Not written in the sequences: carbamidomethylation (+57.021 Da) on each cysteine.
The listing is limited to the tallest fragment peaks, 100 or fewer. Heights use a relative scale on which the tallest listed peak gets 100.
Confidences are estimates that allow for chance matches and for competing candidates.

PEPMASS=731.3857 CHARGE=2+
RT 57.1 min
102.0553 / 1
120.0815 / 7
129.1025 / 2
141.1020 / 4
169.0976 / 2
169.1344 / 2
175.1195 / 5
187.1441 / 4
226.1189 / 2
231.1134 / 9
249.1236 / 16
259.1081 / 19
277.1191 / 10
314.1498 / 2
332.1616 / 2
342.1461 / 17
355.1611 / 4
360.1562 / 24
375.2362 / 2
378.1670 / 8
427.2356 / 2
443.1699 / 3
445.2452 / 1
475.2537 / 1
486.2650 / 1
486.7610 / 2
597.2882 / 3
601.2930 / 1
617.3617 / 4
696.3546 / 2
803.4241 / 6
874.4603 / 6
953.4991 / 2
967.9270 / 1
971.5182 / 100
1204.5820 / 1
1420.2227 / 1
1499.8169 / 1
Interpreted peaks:
a1	102.0553
immonium F	120.0815
internal PA-CO	141.1020
internal PA	169.0976
y1	175.1195
internal PAG	226.1189
a2	249.1236
b2-H2O	259.1081
b2	277.1191
internal PAGE	355.1611
b3-H2O	360.1562
y3	375.2362
b3	378.1670
y9^2+	486.2650
internal PAGELE	597.2882
y5	617.3617
y7	803.4241
y8	874.4603
y9-H2O	953.4991
y9	971.5182
Potential peptides:
1. EFTIPAGELEVTR | 99%
PTMs: none | Formula: C65H104N16O22 | Monoisotopic mass: 1460.7511 Da | Mass error: +3.9 ppm | Explained intensity: 80% | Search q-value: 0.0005 | Precursor neutral mass: 1460.757 Da | Order not shown by the fragments: E1-F2, G7-E8, L9-E10, V11-T12

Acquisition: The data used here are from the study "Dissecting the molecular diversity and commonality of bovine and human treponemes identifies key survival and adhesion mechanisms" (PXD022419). Experimental condition: material: cell pellet. Peptides were produced with trypsin as the protease. MS instrument: Q Exactive.